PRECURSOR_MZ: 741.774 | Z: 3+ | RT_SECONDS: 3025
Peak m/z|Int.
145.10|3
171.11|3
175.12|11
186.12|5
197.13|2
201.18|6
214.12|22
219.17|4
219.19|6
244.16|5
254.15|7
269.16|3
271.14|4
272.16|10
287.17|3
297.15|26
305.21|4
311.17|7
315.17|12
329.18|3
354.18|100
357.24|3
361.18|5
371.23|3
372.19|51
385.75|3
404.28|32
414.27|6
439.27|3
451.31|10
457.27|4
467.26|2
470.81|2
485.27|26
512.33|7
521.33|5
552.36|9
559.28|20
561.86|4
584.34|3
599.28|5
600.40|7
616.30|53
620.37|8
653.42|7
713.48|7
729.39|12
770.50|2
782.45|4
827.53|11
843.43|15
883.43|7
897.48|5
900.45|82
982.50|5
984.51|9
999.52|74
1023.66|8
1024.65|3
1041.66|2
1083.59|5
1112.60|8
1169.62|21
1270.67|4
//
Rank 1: [+304.2054]-VPVLGGLTVVSDETTK[+304.2054]
Match confidence: 90%
PTMs: an iTRAQ 8-plex tag on the N-terminus and an iTRAQ 8-plex tag on K16; Chemical formula: C85[13C]14H171N23[15N]2O31; Intensity explained: 14%; Cleavages seen: 13 of 15; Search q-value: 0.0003; Protein: 26S protease regulatory subunit 6b (C7M84_010941, A0A423T2X3); Position in protein: 21-36; Organism: Penaeus vannamei; Measured neutral mass: 2222.300 Da; Residues the ladder does not order: P2-V3, L7-T8
Marked peaks:
- whole tag, 305.21
- b1, 404.28
- y1, 451.31
- y2, 552.36
- b3, 600.40
- y3, 653.42
- b4, 713.48
- b5, 770.50
- y4, 782.45
- b6, 827.53
- y5, 897.48
- y6, 984.51
- b8, 1041.66
- y7, 1083.59

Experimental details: Taxon: Penaeus vannamei. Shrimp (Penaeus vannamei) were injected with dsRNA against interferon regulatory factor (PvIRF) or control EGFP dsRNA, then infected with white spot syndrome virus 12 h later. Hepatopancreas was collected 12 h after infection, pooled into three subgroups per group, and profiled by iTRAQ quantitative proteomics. Recorded for this sample: material: hepatopancreas; treatment: white spot syndrome virus infection; time: 12 h post infection. The sample was digested using trypsin. Run on Q Exactive HF.